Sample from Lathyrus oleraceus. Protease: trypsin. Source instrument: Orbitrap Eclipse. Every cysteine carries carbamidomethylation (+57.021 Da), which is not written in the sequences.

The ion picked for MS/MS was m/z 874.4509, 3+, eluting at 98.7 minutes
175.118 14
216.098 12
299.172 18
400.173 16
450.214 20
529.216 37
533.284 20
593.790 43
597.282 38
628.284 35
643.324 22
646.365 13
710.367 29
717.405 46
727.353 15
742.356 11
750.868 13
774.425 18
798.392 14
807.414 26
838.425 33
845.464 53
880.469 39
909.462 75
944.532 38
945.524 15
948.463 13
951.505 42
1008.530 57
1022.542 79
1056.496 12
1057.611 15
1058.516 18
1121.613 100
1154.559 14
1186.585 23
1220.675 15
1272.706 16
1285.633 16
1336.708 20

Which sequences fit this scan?
VAQESGKTEQQVSQLVAQLFQM[Oxidation]R, 0.99

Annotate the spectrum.
1121.613  y9+
909.462  y7+
1008.530  y8+
845.464  y7-CH4SO+
593.790  b11++
944.532  y8-CH4SO+
597.282  y4+
838.425  y6+
710.367  y5+
807.414  b15++
643.324  b12++
1336.708  y11+
450.214  y3+
533.284  y4-CH4SO+
299.172  b3+
774.425  y6-CH4SO+
1058.516  b10+
1272.706  y11-CH4SO+
1285.633  b12+
1057.611  y9-CH4SO+
175.118  y1+
750.868  b14++
646.365  y5-CH4SO+
216.098  int. SQ
742.356  b14-NH3++

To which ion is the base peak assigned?
The peak at m/z 1121.613 comes from y9+, that is, the last 9 residues (LVAQLFQMR), charge 1+.

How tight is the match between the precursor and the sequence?
Using the theoretical m/z of 874.4499, one obtains an error of +1.1 ppm.

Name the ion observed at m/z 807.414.
The m/z 807.414 peak is b15++, meaning the first 15 residues (VAQESGKTEQQVSQL), charge 2+.